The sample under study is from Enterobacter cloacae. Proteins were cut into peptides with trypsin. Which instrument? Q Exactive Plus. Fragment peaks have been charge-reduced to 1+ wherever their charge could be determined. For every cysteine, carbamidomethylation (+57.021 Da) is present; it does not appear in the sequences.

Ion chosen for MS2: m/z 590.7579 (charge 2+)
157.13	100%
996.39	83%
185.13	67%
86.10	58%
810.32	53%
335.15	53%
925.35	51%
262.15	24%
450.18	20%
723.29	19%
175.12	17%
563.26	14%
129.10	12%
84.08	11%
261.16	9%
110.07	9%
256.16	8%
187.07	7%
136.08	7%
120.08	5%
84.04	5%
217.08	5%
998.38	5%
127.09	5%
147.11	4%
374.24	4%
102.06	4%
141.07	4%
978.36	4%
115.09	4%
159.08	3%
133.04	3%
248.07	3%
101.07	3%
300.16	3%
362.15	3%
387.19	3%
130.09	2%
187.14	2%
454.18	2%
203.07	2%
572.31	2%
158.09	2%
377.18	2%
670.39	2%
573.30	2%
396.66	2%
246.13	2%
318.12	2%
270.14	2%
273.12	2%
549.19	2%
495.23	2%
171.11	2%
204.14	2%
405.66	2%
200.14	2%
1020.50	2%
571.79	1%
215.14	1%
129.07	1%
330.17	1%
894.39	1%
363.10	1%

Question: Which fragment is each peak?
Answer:
* 86.10 = L/I immonium
* 133.04 = C(cam) immonium
* 157.13 = a2
* 158.09 = y1-NH3
* 159.08 = internal-AD-CO
* 175.12 = y1
* 185.13 = b2
* 187.07 = internal-AD
* 203.07 = internal-DS
* 248.07 = internal-SC
* 256.16 = b3
* 318.12 = y2-NH3
* 335.15 = y2
* 362.15 = y5++
* 363.10 = internal-DSC
* 396.66 = y6-H2O++
* 405.66 = y6++
* 450.18 = y3
* 454.18 = y7-H2O++
* 563.26 = y4
* 723.29 = y5
* 810.32 = y6
* 925.35 = y7
* 996.39 = y8

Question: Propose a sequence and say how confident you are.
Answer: ALADSCIDCR - 99%

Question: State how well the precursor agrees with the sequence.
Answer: Error in ppm: 0.0 (calculated m/z 590.7579).

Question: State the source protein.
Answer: Glucokinase (glk, A0A7H8UEN0), residues 222 to 231 (other genes whose proteins hold it: 1).

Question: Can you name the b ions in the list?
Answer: b2 and b3.